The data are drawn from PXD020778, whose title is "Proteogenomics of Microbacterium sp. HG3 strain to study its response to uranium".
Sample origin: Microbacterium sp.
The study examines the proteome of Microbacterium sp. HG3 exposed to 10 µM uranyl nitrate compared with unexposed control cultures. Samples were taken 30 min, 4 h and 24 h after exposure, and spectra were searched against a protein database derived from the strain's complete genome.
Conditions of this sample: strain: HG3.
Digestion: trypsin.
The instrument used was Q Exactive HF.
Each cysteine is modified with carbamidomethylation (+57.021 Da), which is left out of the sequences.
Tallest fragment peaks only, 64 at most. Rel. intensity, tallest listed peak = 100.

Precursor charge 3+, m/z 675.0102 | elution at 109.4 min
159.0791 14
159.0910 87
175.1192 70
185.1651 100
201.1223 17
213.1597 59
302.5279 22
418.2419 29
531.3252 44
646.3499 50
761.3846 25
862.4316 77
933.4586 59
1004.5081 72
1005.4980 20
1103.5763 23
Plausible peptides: {"IVSAYEAWVAATDDLATAR": "firm, 99%"}
Mods: none | Elemental formula: C90H139N23O30 | Monoisotopic mass: 2022.0058 Da | Error: +1.5 ppm | Matched intensity: 91% | Bond coverage: 10 of 18
Ions assigned: 175.1192 [y1], 418.2419 [y4], 531.3252 [y5], 646.3499 [y6], 761.3846 [y7], 862.4316 [y8], 933.4586 [y9], 1004.5081 [y10], 1103.5763 [y11], 213.1597 [b2], 185.1651 [a2], 159.0910 [W immonium]